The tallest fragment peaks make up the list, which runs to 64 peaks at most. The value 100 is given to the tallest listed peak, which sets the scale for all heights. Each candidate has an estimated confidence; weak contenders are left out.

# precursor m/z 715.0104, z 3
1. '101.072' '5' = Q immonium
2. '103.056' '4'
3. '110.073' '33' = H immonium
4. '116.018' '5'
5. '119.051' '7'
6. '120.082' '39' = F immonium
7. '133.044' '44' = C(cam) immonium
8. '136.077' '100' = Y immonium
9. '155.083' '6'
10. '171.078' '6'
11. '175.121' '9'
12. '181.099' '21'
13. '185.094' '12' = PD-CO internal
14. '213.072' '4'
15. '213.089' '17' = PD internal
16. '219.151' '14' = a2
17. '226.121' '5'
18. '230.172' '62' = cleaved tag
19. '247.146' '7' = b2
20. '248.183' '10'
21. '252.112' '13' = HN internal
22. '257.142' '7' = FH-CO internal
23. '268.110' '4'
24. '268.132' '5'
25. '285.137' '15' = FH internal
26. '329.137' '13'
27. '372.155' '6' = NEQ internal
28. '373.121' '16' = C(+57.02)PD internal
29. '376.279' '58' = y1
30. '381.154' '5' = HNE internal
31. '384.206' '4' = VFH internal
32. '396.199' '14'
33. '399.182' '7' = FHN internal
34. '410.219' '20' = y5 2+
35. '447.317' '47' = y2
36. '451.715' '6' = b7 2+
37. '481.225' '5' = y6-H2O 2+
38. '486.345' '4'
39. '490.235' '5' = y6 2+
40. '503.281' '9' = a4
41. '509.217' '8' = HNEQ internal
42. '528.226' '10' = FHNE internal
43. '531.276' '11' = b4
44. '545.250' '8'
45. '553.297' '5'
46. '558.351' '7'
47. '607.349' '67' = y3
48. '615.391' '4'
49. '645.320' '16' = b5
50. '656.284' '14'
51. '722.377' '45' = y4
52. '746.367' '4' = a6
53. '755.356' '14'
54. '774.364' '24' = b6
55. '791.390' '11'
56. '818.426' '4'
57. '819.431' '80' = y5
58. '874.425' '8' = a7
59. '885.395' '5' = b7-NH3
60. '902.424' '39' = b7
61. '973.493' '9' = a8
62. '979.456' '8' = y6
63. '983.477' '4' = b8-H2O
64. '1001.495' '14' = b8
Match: FVFHNEQVYC(+57.02)PDC(+57.02)AK(+229.16) (99%)
Error: +10.6 ppm
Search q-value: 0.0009

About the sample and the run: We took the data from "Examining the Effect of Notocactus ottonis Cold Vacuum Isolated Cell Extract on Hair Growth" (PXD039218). Conditions of this sample: organism: Mus musculus; material: skin; treatment: vehicle (propylene glycol, ethanol, water); time: 1 week; fraction: 4. Proteolytic enzyme: trypsin. The fragmentation method was HCD, and the measurements were made on Q Exactive.